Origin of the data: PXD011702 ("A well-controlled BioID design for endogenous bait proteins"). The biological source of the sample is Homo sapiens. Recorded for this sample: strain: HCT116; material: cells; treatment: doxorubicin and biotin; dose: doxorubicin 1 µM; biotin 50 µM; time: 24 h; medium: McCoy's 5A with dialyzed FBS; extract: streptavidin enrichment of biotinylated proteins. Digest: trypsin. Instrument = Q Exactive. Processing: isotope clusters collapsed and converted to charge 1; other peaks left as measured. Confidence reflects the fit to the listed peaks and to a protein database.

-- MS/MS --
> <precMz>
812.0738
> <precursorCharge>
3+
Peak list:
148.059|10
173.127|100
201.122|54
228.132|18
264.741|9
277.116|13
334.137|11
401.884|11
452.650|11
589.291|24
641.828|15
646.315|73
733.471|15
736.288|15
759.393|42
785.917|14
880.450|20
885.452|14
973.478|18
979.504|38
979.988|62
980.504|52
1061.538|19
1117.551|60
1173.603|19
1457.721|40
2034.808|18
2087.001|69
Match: SLFEGMAGAIHFLSDVLGPETSR
ID confidence: near certain, 99%
Mass error: -0.1 ppm; Matched intensity: 68%; Bonds covered: 11 of 22; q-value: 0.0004; Observed mass: 2433.200 Da
Annotated peaks: 589.29: y5, 646.32: y6, 759.39: y7, 973.48: y9, 1173.60: y11, 1457.72: y13, 785.92: y14^2+, 885.45: y17^2+, 979.50: y19^2+, 2087.00: y20, 1117.55: y21^2+, 201.12: b2, 173.13: a2, 277.12: internal FE, 334.14: internal FEG